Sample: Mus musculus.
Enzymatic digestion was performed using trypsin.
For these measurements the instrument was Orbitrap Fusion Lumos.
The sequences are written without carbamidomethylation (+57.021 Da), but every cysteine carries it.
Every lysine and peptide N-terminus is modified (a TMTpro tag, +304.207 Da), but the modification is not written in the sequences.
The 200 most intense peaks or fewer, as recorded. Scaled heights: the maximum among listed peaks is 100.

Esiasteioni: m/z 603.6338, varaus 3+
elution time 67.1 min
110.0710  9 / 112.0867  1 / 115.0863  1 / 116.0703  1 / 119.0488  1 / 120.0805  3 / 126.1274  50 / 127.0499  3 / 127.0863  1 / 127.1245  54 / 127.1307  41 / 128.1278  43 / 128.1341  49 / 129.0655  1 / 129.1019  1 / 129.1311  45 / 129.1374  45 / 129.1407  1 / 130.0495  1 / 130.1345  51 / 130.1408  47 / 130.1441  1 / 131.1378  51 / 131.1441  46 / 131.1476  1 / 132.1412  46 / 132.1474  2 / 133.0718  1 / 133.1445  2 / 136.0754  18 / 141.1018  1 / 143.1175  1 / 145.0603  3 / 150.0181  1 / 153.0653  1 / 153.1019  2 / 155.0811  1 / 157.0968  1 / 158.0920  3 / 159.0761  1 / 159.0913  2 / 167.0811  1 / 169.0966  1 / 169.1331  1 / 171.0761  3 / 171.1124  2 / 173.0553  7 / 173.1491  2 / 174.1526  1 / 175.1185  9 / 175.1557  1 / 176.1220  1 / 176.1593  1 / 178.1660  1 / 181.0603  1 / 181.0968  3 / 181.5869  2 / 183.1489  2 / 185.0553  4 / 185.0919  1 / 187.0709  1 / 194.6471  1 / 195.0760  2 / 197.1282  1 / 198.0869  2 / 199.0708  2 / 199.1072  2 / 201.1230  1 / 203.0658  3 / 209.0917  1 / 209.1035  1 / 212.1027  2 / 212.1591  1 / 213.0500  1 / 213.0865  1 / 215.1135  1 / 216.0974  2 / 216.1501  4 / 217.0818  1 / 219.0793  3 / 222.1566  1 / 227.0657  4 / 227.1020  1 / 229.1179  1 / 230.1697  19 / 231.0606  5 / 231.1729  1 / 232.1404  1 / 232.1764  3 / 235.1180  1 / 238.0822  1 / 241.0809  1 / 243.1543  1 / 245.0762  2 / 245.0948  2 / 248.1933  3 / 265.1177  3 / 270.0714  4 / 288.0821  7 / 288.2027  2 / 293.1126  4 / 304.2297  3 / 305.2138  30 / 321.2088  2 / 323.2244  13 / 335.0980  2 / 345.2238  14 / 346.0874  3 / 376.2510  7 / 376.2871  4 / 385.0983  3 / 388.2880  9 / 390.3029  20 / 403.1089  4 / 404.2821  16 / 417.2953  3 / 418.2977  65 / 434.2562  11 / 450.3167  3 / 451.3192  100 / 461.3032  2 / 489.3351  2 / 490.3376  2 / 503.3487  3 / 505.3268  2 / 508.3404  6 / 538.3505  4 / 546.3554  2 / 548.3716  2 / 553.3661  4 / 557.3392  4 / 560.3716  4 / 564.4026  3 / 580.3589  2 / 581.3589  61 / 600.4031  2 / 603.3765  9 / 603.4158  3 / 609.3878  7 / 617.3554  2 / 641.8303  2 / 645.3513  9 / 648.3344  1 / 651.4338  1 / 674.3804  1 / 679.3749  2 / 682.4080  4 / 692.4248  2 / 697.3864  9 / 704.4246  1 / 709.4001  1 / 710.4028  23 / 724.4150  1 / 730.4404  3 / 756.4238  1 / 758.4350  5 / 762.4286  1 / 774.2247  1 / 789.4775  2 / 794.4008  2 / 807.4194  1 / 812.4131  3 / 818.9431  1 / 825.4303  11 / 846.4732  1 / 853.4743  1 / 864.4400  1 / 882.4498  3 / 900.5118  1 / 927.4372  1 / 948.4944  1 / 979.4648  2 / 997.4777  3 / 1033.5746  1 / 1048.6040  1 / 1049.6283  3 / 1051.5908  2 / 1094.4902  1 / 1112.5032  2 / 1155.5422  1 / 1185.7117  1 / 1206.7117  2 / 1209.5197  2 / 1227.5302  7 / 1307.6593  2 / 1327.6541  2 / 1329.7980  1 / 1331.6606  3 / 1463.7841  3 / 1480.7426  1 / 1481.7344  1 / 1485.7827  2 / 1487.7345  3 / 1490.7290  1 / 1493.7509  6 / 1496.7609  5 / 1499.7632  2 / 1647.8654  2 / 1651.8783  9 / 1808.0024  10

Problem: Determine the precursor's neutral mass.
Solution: Take the m/z, subtract 1.00728, multiply what remains by 3, and you get 1807.880 Da.

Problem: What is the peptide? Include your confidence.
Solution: IYEDGDDDMK 99%

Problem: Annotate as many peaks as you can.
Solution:
y1 451.3192
y3 697.3864
y4 812.4131
y5 927.4372
b1 418.2977
b2 581.3589
b3 710.4028
b4 825.4303
b5 882.4498
b6 997.4777
b7 1112.5032
b8 1227.5302
y3-H2O 679.3749
y4-H2O 794.4008
b4-H2O 807.4194
b5-H2O 864.4400
b6-H2O 979.4648
b7-H2O 1094.4902
b8-H2O 1209.5197
a1 390.3029
a2 553.3661
a3 682.4080
internal DG-CO 145.0603
internal DG 173.0553
internal DD-CO 203.0658
internal ED-CO 217.0818
internal ED-H2O 227.0657
internal DD 231.0606
internal ED 245.0762
internal YE-CO 265.1177
internal DGD 288.0821
internal YE 293.1126
internal DDD 346.0874
internal DGDD 403.1089
immonium Y 136.0754
whole tag 305.2138
tag reporter 126.1274
tag reporter 127.1245
tag reporter 127.1307
tag reporter 128.1278
tag reporter 128.1341
tag reporter 129.1311
tag reporter 129.1374
tag reporter 129.1407
tag reporter 130.1345
tag reporter 130.1408
tag reporter 130.1441
tag reporter 131.1378
tag reporter 131.1441
tag reporter 131.1476
tag reporter 132.1412
tag reporter 132.1474
tag reporter 133.1445

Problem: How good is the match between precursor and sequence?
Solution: The calculated m/z is 603.6338, so the error is 0.0 ppm.

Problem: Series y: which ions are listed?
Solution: y1, y3, y4 and y5.

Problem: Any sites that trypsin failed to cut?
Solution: No missed sites.